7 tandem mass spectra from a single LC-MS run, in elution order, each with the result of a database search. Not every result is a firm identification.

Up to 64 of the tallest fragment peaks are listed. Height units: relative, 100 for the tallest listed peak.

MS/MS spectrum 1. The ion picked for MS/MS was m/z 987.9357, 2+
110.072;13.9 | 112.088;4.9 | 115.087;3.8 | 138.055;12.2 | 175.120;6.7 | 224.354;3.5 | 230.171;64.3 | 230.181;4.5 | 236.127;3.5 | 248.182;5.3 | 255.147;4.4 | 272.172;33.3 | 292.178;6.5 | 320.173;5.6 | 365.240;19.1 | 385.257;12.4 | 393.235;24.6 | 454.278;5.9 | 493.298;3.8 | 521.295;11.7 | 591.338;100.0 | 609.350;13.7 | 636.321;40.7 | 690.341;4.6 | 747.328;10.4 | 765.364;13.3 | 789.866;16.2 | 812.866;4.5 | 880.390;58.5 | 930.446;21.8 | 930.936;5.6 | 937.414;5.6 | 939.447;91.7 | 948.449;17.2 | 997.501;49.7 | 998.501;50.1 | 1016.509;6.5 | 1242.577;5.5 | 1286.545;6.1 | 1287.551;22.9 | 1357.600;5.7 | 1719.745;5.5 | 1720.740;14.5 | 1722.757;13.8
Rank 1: [TMT6plex]-YQDEDGPHDHS[Phospho]LPR (very strong, 99%)
Calculated monoisotopic mass: 1973.8472 Da | Protein match: Disks large homolog 2 (Dlg2, Q91XM9)
Assigned peaks:
- 591.338: y5-H3PO4
- 230.171: tag ion
- 880.390: b5
- 998.501: y9-H3PO4 13C
- 997.501: y9-H3PO4
- 636.321: b3
- 272.172: y2
- 393.235: b1
- 365.240: a1
- 110.072: imm H
- 765.364: b4
- 385.257: y3
- 521.295: b2
- 175.120: y1
- 1286.545: b9
- 454.278: y4-H3PO4
- 937.414: b6
- 112.088: imm R-NH3
- 255.147: y2-NH3
- 493.298: a2

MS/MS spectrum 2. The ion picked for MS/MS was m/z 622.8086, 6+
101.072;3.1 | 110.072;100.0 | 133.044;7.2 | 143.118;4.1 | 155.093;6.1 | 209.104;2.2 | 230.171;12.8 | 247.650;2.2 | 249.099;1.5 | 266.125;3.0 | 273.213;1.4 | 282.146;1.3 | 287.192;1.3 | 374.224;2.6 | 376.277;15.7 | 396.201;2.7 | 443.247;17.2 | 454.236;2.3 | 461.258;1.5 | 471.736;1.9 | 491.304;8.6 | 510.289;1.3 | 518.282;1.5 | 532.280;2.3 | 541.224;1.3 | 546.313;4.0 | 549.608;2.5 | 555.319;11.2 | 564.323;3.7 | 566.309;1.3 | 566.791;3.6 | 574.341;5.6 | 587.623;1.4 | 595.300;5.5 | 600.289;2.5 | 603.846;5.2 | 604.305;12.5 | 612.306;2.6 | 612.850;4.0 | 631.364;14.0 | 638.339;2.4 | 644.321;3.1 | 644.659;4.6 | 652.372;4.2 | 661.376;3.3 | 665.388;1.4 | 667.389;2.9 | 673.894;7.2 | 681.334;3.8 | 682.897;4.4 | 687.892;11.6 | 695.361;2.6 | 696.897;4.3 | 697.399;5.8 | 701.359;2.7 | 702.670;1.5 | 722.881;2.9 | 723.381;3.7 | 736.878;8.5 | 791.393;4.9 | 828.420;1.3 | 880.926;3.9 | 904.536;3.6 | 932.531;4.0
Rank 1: [TMT6plex]-GSS[Phospho]PIRGVSGPPAHQGLGGPGHRPSSHC[Carbamidomethyl]GM[Oxidation]DK[TMT6plex] (strong, 90%)
Calculated monoisotopic mass: 3730.7976 Da | Protein match: Tsc22 domain family, member 4 (Tsc22d4, D3YZZ4)
Assigned peaks:
- 110.072: imm H
- 443.247: b3-H3PO4
- 376.277: y1
- 631.364: y4-CH4SO
- 230.171: tag ion
- 604.305: b10^2
- 687.892: b13-H3PO4^2
- 555.319: b10-H3PO4^2
- 491.304: y2
- 736.878: b13^2
- 133.044: imm C(cam)
- 574.341: y3-CH4SO
- 595.300: b10-H2O^2
- 603.846: b11-H3PO4^2
- 791.393: y5-CH4SO
- 652.372: b12-H3PO4^2
- 566.791: b9-H2O^2
- 101.072: imm Q
- 644.321: b11-NH3^2
- 266.125: internal HQ
- 701.359: b12^2
- 374.224: b2
- 695.361: y4
- 638.339: y3
- 454.236: b6^2
- 532.280: b8^2
- 209.104: internal AH
- 541.224: b3
- 287.192: b1

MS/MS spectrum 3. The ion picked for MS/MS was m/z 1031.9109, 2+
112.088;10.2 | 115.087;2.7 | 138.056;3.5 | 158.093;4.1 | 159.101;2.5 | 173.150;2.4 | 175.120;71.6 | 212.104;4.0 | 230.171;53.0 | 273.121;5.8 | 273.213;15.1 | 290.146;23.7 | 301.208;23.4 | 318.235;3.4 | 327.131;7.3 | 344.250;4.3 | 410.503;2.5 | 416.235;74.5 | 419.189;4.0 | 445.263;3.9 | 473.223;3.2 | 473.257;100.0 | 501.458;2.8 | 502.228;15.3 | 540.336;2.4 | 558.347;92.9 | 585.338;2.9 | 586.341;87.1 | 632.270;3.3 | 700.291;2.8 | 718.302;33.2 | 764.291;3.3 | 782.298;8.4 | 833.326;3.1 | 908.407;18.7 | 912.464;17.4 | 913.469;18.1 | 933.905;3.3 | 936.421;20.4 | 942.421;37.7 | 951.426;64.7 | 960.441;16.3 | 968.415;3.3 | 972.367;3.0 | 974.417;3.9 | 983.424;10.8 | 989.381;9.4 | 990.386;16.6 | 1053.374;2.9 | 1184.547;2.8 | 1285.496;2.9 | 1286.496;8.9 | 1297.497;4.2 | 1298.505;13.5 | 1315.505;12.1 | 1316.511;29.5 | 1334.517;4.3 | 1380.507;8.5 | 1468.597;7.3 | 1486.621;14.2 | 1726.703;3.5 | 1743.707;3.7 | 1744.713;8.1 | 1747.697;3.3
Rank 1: [TMT6plex]-ADGIPNDS[Phospho]SDSEM[Oxidation]EDR (weak, 55%) / [TMT6plex]-ADGIPNDSS[Phospho]DSEM[Oxidation]EDR (weak, 40%)
Protein match: 3'-5' RNA helicase YTHDC2 (Ythdc2, B2RR83)
Assigned peaks, assuming the first:
- 473.257: b3
- 558.347: a4
- 586.341: b4
- 416.235: b2
- 175.120: y1
- 230.171: tag ion
- 718.302: y6-CH4SO
- 290.146: y2
- 301.208: b1
- 913.469: b7 13C
- 912.464: b7
- 502.228: y4-CH4SO
- 273.213: a1
- 112.088: imm R-NH3
- 782.298: y6
- 327.131: internal PND
- 273.121: y2-NH3
- 158.093: y1-NH3
- 419.189: y3
- 212.104: internal PN
- 445.263: a3
- 764.291: y6-H2O
- 833.326: y7-CH4SO
- 1053.374: y9-H3PO4

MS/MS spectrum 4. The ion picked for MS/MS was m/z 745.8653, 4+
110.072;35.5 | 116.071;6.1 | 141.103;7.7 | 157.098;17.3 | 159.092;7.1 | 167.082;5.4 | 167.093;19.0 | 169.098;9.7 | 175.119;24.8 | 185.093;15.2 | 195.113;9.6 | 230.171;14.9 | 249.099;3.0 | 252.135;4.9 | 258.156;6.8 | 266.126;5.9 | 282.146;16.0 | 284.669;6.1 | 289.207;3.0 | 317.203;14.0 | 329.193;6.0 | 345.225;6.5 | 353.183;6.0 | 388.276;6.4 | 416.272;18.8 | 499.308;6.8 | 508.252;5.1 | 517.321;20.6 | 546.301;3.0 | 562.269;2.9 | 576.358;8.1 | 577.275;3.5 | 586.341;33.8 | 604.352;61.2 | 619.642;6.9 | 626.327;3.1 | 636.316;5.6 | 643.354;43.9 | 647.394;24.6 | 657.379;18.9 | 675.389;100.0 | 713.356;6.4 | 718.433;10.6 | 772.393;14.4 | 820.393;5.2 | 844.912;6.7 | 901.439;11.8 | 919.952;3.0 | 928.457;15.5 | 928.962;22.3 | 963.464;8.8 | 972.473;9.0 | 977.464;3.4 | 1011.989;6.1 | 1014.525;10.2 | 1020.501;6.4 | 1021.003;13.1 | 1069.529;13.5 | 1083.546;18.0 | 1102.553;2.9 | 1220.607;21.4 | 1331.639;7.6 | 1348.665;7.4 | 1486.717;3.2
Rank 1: [TMT6plex]-SVTSAAPPSPATTHQHS[Phospho]LEEPSNGIR (very strong, 99%)
Calculated monoisotopic mass: 2979.4290 Da | Protein match: A-kinase anchor protein 5 (Akap5, D3YVF0)
Assigned peaks:
- 675.389: b5
- 604.352: b4
- 643.354: y6
- 110.072: imm H
- 586.341: b4-H2O
- 175.119: y1
- 647.394: a5
- 928.962: y17-H3PO4^2 13C
- 1220.607: y11-H3PO4
- 517.321: b3
- 657.379: b5-H2O
- 416.272: b2
- 1083.546: y10-H3PO4
- 157.098: internal PS-CO
- 282.146: internal PPS
- 928.457: y17-H3PO4^2
- 185.093: internal PS
- 230.171: tag ion
- 772.393: y7
- 317.203: b1
- 1021.003: y19-H3PO4^2 13C
- 901.439: y8
- 1014.525: y9
- 169.098: internal AP
- 195.113: internal PP
- 576.358: a4
- 141.103: internal AP-CO
- 1348.665: y12-H3PO4
- 499.308: b3-H2O
- 345.225: y3
- 388.276: a2
- 1020.501: y19-H3PO4^2
- 353.183: internal APPS
- 266.126: internal HQ
- 636.316: internal PATTHQ
- 167.082: internal PS-H2O
- 508.252: internal PATTH
- 626.327: y6-NH3
- 546.301: y5
- 289.207: a1

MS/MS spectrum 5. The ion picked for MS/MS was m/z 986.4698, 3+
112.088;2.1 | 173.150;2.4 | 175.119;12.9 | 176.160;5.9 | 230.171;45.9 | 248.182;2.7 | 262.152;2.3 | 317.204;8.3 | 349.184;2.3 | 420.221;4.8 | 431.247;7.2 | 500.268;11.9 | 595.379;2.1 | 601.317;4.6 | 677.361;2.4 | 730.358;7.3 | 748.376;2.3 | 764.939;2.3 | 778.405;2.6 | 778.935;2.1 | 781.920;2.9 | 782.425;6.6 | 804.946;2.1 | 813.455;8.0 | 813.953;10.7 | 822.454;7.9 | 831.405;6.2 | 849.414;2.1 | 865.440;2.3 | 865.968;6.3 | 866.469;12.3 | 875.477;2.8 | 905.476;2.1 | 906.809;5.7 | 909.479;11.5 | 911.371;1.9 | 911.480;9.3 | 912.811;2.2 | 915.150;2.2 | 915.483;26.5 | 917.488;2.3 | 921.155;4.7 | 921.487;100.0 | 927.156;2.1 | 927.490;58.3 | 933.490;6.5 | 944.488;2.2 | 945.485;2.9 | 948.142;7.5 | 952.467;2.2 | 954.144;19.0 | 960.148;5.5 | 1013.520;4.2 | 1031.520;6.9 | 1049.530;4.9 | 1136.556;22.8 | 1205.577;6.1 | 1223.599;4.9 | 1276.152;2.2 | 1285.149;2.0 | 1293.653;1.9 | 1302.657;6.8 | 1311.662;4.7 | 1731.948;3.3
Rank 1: [TMT6plex]-SNSTETLS[Phospho]PAK[TMT6plex]S[Phospho]PSSSTGSIASSR (weak, 45%) / [TMT6plex]-SNS[Phospho]TETLSPAK[TMT6plex]S[Phospho]PSSSTGSIASSR (very weak, 30%) / [TMT6plex]-SNSTET[Phospho]LSPAK[TMT6plex]S[Phospho]PSSSTGSIASSR (very weak, 10%) / [TMT6plex]-SNST[Phospho]ETLSPAK[TMT6plex]S[Phospho]PSSSTGSIASSR (very weak, 10%)
Protein match: Disintegrin and metalloproteinase domain-containing protein 22 (Adam22, Q9R1V6)
Assigned peaks, assuming the first:
- 230.171: tag ion
- 1136.556: y12
- 175.119: y1
- 866.469: y16-H3PO4^2 13C
- 500.268: b3-H2O
- 317.204: b1
- 730.358: b5-H2O
- 431.247: b2
- 1031.520: b8-H3PO4
- 865.968: y16-H3PO4^2
- 831.405: b6-H2O
- 1205.577: y13-H3PO4
- 420.221: y4
- 601.317: b4-H2O
- 781.920: y14-H3PO4^2
- 778.405: y8
- 677.361: y7
- 865.440: y9
- 262.152: y2
- 349.184: y3
- 748.376: b5
- 944.488: b7-H2O
- 952.467: y10
- 849.414: b6
- 112.088: imm R-NH3
- 778.935: b11-H3PO4^2

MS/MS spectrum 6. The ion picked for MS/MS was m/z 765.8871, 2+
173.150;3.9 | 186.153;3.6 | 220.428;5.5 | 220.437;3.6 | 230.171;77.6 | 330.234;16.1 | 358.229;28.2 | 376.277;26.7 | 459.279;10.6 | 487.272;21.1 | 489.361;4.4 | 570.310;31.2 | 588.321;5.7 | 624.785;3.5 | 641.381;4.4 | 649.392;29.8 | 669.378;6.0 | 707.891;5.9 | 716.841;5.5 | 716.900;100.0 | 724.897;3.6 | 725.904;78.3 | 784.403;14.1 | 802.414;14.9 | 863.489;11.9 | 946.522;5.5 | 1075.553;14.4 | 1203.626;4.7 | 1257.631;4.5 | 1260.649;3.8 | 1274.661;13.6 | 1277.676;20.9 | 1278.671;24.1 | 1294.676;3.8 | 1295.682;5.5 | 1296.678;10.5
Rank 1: [TMT6plex]-QET[Phospho]VDC[Carbamidomethyl]LK[TMT6plex] (very strong, 99%)
Calculated monoisotopic mass: 1529.7566 Da
Assigned peaks:
- 716.900: precursor-H3PO4^2
- 230.171: tag ion
- 570.310: b3-H3PO4
- 649.392: y3
- 358.229: b1
- 376.277: y1
- 487.272: b2
- 330.234: a1
- 784.403: b5-H3PO4
- 863.489: y5
- 459.279: a2
- 669.378: b4-H3PO4
- 946.522: y6-H3PO4
- 489.361: y2

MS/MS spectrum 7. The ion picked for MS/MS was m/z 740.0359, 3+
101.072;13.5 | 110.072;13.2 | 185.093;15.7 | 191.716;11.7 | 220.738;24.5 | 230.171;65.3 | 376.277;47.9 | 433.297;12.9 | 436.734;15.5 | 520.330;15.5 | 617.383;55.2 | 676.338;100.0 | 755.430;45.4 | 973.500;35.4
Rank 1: [TMT6plex]-TETDIT[Phospho]TVEQSSPSGK[TMT6plex] (weak, 55%) / [TMT6plex]-TETDITTVEQSS[Phospho]PSGK[TMT6plex] (very weak, 20%) / [TMT6plex]-TETDITTVEQS[Phospho]SPSGK[TMT6plex] (very weak, 5%)
Protein match: Biorientation of chromosomes in cell division protein 1-like 1 (Bod1l, E9Q6J5)
Assigned peaks, assuming the first:
- 676.338: b4
- 230.171: tag ion
- 617.383: y4
- 376.277: y1
- 973.500: b7-H3PO4
- 185.093: internal SP
- 520.330: y3
- 101.072: imm Q
- 433.297: y2

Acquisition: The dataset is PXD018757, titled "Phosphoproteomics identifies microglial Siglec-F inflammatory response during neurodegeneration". The biological source of the sample is Mus musculus. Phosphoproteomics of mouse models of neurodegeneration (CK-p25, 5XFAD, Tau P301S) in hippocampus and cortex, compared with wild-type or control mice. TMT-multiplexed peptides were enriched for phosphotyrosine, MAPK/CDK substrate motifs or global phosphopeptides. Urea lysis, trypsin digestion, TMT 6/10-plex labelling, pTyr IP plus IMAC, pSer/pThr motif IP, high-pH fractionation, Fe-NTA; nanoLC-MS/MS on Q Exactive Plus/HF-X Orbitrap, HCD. The protease used was trypsin. The fragments were produced by HCD.